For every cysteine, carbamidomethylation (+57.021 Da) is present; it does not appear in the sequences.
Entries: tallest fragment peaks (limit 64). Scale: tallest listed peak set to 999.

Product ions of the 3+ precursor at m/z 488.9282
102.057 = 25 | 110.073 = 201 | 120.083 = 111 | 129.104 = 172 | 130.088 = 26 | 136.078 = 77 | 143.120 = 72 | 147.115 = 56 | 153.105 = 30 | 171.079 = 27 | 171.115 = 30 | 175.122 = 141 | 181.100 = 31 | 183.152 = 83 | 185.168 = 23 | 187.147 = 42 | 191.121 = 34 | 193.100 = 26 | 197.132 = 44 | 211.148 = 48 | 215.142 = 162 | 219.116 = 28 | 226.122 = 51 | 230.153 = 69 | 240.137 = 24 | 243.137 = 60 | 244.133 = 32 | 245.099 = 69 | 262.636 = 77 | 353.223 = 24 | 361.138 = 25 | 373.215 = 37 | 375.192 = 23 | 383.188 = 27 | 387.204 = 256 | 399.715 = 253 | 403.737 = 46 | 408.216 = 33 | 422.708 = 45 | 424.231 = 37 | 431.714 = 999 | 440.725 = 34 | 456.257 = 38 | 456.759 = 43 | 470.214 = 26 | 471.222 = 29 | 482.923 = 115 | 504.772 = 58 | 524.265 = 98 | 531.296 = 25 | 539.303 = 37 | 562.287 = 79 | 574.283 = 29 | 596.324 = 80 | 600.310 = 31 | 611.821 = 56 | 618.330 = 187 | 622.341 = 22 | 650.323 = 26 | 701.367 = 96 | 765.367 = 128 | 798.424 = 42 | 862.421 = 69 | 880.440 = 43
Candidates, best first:
* ELVDKGDAIHPDR - 99%
Precursor mass error: +17.7 ppm; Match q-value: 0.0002; Protein match: Dihydroxy-acid dehydratase (ilvD, A0A1D2L842); Protein positions: 329-341; Species: Brochothrix thermosphacta; Neutral mass: 1463.763 Da; Order taken from the database: E1-L2, G6-I9, P11-D12
Fragment annotation: 431.714: y8-18^2 | 387.204: y3 | 110.073: imm H | 215.142: a2 | 175.122: y1 | 482.923: precursor-18^3 | 524.265: y4 | 562.287: y10^2 | 262.636: y4^2 | 243.137: b2 | 504.772: y9^2 | 611.821: y11^2 | 880.440: y8 | 440.725: y8^2 | 408.216: y11^3 | 244.133: DK internal | 102.057: a1 | 375.192: y10^3

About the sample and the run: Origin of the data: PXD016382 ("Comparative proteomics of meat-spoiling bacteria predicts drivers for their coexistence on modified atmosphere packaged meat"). Experimental condition: material: bacterial cells; medium: meat simulation medium; time: exponential growth phase. The peptides come from proteins digested with trypsin. Instrument: Q Exactive HF-X; fragmentation: HCD.